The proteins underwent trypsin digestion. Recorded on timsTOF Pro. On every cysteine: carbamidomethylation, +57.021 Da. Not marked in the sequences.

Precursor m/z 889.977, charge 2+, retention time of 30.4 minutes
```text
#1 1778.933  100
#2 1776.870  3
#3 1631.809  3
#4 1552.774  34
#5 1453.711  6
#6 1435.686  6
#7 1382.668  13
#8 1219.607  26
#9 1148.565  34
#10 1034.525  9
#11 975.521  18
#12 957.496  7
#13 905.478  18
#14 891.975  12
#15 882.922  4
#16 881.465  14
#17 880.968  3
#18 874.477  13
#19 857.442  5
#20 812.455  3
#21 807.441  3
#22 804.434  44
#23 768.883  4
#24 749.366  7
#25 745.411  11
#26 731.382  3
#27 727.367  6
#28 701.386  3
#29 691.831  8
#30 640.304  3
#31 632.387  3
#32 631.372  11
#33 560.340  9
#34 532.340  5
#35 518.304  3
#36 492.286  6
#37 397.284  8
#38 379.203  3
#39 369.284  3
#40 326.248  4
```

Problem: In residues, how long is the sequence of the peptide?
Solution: It has 16 residues.

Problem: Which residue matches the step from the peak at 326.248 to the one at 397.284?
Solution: The observed gap, 71.036, agrees with the residue mass of alanine (A), 71.037.

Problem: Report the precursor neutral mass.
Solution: 1777.939 Da, obtained as 2 × (m/z − 1.00728).

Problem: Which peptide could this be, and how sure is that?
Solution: LIVAYANETPSQLMTK - almost certain

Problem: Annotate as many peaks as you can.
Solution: {"y(7)": 804.43, "y(10)": 1148.57, "y(14)": 1552.77, "y(11)": 1219.61, "y(8)": 905.48, "b(9)": 975.52, "parent-17^2": 881.47, "b(8)": 874.48, "y(12)": 1382.67, "b(5)": 560.34, "y(9)": 1034.53, "b(4)": 397.28, "y(12)^2": 691.83, "b(9)-18": 957.50, "y(13)^2": 727.37, "y(13)": 1453.71, "y(4)": 492.29, "y(13)-18": 1435.69, "b(8)-17": 857.44, "b(3)": 326.25, "parent-18^2": 880.97, "y(3)": 379.20}

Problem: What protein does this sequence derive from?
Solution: Cytochrome c1 (AM588_10007784, W2LCZ1), residues 113 to 128.

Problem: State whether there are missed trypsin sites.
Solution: No missed cleavages.

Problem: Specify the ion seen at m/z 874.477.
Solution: The peak at m/z 874.477 is b(8): the first 8 residues (LIVAYANE), charge 1+.